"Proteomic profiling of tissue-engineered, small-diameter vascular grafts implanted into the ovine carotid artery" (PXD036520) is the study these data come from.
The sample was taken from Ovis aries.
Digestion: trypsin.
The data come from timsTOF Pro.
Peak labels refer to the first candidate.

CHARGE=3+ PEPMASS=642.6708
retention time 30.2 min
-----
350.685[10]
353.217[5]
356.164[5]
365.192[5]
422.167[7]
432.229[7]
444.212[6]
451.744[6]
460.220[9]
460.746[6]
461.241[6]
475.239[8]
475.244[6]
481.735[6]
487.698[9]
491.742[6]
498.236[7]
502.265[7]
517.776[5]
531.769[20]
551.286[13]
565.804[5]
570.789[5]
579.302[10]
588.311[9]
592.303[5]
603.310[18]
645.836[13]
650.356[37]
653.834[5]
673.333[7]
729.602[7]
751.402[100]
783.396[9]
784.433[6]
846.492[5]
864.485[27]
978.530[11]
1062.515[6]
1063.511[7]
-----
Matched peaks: 350.69 is b(8)++ | 432.23 is y(4)-H2O | 460.22 is PTFN internal | 531.77 is b(11)++ | 551.29 is y(5) | 579.30 is b(12)-H2O++ | 588.31 is b(12)++ | 603.31 is b(7) | 650.36 is y(6) | 653.83 is y(12)-NH3++ | 751.40 is y(7) | 783.40 is b(9)-H2O | 864.49 is y(8) | 978.53 is y(9) | 1062.52 is b(11) | 1063.51 is b(11) iso1
Candidates:
1) TKSTGGAPTFNITVTMTAK: very likely
Modifications: none
Calculated monoisotopic mass: 1924.9928 Da